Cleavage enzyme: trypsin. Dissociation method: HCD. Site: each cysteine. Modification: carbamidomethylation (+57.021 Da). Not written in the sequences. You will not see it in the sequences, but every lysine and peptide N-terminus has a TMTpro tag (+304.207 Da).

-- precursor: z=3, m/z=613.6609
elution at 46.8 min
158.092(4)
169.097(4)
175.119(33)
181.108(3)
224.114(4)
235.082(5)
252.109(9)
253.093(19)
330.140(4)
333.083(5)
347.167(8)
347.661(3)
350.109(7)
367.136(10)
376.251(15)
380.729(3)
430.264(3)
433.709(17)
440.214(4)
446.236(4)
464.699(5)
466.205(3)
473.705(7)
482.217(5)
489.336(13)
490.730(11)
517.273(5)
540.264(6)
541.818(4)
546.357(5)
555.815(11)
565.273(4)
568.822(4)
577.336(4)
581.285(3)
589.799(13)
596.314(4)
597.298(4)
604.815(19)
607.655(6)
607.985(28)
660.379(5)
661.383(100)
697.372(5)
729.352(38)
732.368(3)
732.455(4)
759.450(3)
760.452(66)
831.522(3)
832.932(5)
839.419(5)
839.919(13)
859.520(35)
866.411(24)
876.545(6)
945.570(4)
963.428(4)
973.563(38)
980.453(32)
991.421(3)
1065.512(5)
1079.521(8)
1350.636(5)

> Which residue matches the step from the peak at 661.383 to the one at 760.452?
The difference is 99.069, which corresponds to valine (V), residue mass 99.068.

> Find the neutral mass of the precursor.
That works out to 1837.961 Da: (m/z − 1.00728) × 3.

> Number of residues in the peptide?
It has 15 residues.

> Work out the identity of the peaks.
175.119,y1
347.167,y3
446.236,y4
517.273,y5
729.352,y7
866.411,y8
433.709,y8^2
980.453,y9
490.730,y9^2
1079.521,y10
540.264,y10^2
589.799,y11^2
1350.636,y13
732.368,y14^2
376.251,b1
489.336,b2
546.357,b3
661.383,b4
760.452,b5
859.520,b6
973.563,b7
555.815,b8^2
697.372,b11^2
832.932,b14^2
158.092,y1-17
330.140,y3-17
596.314,y6-18
597.298,y6-17
963.428,y9-17
482.217,y9-17^2
581.285,y11-17^2
604.815,b9-17^2
732.455,a5
831.522,a6
945.570,a7
607.655,precursor-18^3
607.985,precursor-17^3
169.097,int PA
224.114,int NH-28
252.109,int NH
253.093,int HD
367.136,int NHD
440.214,int PAVGD
466.205,int VNHD

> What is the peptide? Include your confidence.
AIGDVVNHDPAVGDR
Probability correct: 0.99
Other possibilities: nothing close

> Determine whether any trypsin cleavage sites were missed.
There are none.